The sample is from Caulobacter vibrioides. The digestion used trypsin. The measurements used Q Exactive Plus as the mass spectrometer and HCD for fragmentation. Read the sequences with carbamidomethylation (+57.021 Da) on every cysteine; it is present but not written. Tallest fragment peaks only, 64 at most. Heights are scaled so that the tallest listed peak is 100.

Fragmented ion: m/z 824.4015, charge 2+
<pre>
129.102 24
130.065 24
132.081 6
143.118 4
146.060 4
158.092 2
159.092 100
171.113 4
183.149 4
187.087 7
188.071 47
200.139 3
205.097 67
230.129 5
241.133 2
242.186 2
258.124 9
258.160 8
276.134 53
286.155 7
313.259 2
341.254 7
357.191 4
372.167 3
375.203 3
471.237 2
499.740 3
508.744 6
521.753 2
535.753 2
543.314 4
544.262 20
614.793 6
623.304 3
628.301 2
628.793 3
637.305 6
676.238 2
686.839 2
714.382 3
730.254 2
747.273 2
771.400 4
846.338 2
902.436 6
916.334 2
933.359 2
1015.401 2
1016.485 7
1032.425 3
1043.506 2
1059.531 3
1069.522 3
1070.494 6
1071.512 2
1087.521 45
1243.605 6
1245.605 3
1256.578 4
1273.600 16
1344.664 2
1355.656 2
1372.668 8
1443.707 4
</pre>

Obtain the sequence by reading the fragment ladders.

Taking the precursor at m/z 824.4015 with its charge of 2+, we get a neutral mass of 1646.788 Da.

Stepping through the y ions from the C-terminus, beginning from water plus a proton (19.018):
y1 205.097: +186.079 = W
y2 276.134: +71.037 = A
y3 375.203: +99.069 = V
Last y -> MH+ (whole peptide): 1272.59 = residues left unassigned

Here is the b series, read from the N-terminus and starting from a proton (1.007):
b2 242.186: +241.179 = perhaps K + L/I (order unknown)
b3 341.254: +99.068 = V
b5 543.314: +202.060 = perhaps A + M, or D + S (order unknown)
b7 714.382: +171.068 = perhaps G + N (order unknown)
b8 771.400: +57.018 = G
b9 902.436: +131.036 = M
b10 1016.485: +114.049 = N
b11 1087.521: +71.036 = A
b12 1273.600: +186.079 = W
b13 1372.668: +99.068 = V
b14 1443.707: +71.039 = A
Beyond the last b ion, up to the whole peptide (MH+, less water): 186.08 = W

Reading, N- to C-terminus: (241.179 Da)V(202.060 Da)(171.068 Da)GMNAWVAW (unresolved stretches are given as masses).

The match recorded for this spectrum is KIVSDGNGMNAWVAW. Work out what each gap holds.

KI accounts for the 241.179 gap (calc. 241.179).
SD accounts for the 202.060 gap (calc. 202.059).
GN accounts for the 171.068 gap (calc. 171.064).
Its calculated mass is 1646.788 Da, and the precursor gives 1646.788.

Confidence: 99%
Peak annotations: 143.118 (int VA-CO), 159.092 (imm W), 171.113 (int VA), 187.087 (y1-H2O), 205.097 (y1), 242.186 (b2), 258.124 (y2-H2O), 258.160 (int WV-CO), 276.134 (y2), 286.155 (int WV), 313.259 (a3), 341.254 (b3), 357.191 (y3-H2O), 372.167 (int NAW), 375.203 (y3), 471.237 (int NAWV), 499.740 (b10-H2O(2+)), 508.744 (b10(2+)), 535.753 (b11-NH3(2+)), 543.314 (b5), 544.262 (b11(2+)), 628.301 (b12-H2O(2+)), 628.793 (b12-NH3(2+)), 637.305 (b12(2+)), 686.839 (b13(2+)), 714.382 (b7), 771.400 (b8), 902.436 (b9), 1016.485 (b10), 1059.531 (a11), 1070.494 (b11-NH3), 1087.521 (b11), 1245.605 (a12), 1256.578 (b12-NH3), 1273.600 (b12), 1372.668 (b13), 1443.707 (b14)